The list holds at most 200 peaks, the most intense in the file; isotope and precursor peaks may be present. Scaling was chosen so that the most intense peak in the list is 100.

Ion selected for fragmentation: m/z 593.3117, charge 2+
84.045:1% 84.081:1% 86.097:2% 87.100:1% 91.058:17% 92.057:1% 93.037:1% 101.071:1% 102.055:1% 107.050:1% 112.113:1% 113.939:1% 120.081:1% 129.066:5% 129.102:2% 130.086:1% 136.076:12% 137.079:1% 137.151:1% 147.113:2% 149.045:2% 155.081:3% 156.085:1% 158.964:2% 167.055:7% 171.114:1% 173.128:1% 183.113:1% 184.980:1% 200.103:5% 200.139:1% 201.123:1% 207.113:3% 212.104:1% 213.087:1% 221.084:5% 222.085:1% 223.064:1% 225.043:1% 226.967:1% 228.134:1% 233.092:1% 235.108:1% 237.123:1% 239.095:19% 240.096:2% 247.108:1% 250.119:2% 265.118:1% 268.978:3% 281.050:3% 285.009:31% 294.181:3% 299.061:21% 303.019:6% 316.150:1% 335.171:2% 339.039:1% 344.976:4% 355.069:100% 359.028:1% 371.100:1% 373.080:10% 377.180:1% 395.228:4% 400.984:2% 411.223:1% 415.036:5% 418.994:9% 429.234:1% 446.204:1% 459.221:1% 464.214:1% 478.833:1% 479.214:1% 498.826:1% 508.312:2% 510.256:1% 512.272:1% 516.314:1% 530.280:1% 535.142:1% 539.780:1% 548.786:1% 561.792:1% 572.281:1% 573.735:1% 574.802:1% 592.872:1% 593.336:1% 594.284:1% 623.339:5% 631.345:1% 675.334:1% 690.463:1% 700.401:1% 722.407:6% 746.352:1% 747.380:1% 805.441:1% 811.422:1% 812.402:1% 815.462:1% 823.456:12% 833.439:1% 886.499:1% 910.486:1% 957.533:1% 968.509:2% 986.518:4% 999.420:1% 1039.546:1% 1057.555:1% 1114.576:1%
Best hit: AGAYTVDITFK (prob. 0.99)
Modifications: none
Precursor error: +0.9 ppm
Explained intensity: 22%
Organism: Nitrososphaera viennensis
Neutral mass: 1184.609 Da
Order not shown by the fragments: none
Matched peaks: 147.113 is y1, 294.181 is y2, 395.228 is y3, 508.312 is y4, 623.339 is y5, 722.407 is y6, 823.456 is y7, 986.518 is y8, 1057.555 is y9, 1114.576 is y10, 129.066 is b2, 200.103 is b3, 464.214 is b5, 129.102 is y1-H2O, 130.086 is y1-NH3, 805.441 is y7-H2O, 968.509 is y8-H2O, 1039.546 is y9-H2O, 548.786 is y10-H2O(2+), 446.204 is b5-H2O, 101.071 is a2, 316.150 is internal TVD, 429.234 is internal TVDI, 479.214 is internal YTVD, 84.081 is imm K-NH3, 86.097 is imm L/I, 120.081 is imm F, 136.076 is imm Y, 87.100 is imm L/I M+1, 137.079 is imm Y M+1

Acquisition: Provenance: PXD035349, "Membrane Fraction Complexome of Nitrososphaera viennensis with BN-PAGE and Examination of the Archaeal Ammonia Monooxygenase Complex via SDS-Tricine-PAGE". The sample originates from Nitrososphaera viennensis EN76. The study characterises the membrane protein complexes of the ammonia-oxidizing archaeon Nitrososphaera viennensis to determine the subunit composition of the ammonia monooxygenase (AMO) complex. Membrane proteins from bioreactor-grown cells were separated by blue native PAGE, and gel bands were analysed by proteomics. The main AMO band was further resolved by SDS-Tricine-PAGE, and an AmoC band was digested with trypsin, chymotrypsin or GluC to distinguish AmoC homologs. Conditions of this sample: strain: EN76; material: membrane fraction; medium: freshwater medium with ammonium chloride and pyruvate; setting: continuous bioreactor culture; extract: n-dodecyl-beta-D-maltoside solubilised membrane proteins, gel bands. Protein cleavage by trypsin. Data acquired on Q Exactive HF. Note that fragments of known charge are reported as if singly charged.